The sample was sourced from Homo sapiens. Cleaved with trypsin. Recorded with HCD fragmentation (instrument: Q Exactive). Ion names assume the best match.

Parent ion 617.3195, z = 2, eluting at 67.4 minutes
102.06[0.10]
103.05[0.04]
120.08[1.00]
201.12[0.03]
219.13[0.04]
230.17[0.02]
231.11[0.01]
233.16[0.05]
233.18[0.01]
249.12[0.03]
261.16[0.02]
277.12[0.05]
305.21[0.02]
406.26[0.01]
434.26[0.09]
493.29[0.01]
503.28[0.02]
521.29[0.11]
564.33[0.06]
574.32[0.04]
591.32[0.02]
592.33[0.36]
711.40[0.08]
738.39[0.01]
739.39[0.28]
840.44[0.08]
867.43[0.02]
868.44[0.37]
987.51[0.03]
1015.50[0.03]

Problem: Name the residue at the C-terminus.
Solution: Serine, i.e. S.

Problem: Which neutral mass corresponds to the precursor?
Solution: 1232.624 Da [(m/z − 1.00728) × 2].

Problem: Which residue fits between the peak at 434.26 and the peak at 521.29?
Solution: Taking the difference yields 87.03, in agreement with serine (S), residue mass 87.03.

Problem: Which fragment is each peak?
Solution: {"y2": 219.13, "b1": 434.26, "b2": 521.29, "b3": 592.33, "b4": 739.39, "b5": 868.44, "b6": 1015.50, "y2-H2O": 201.12, "b2-H2O": 503.28, "b3-H2O": 574.32, "a1": 406.26, "a2": 493.29, "a3": 564.33, "a4": 711.40, "a5": 840.44, "a6": 987.51, "internal FL-CO": 233.16, "internal FE-CO": 249.12, "internal FL": 261.16, "internal FE": 277.12, "imm E": 102.06, "imm F": 120.08, "intact tag": 305.21}

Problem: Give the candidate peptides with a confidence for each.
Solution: (+304.21)-ESAFEFLS
Probability: 99%
Also possible: none close